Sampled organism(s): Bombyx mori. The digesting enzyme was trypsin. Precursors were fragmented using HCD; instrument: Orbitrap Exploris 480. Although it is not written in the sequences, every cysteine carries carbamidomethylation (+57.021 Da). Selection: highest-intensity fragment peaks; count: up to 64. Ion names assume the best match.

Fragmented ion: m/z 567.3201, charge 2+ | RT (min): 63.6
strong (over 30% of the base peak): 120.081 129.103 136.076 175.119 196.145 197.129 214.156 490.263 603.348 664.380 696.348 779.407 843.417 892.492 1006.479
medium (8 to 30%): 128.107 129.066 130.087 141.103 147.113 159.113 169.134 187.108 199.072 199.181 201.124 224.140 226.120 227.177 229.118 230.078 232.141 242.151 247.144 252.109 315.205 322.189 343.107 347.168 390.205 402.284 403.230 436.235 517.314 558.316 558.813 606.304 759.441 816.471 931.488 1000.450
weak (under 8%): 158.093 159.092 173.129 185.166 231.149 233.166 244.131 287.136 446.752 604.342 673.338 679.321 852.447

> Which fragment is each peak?
120.081 immonium F, 158.093 y1-NH3, 175.119 y1, 214.156 a2, 224.140 b2-H2O, 242.151 b2, 390.205 y6 2+, 402.284 y3, 446.752 y7 2+, 517.314 y4, 558.316 prec-H2O 2+, 558.813 prec-NH3 2+, 664.380 y5, 779.407 y6, 892.492 y7

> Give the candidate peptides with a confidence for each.
QIIDFDKVR, 0.99

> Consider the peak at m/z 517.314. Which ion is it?
m/z 517.314 is y4: the last 4 residues (DKVR), charge 1+.

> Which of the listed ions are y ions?
y1, y3, y4, y5, y6 and y7.

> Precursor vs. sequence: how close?
With a calculated m/z of 567.3193, the error comes to +1.4 ppm.

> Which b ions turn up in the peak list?
b2.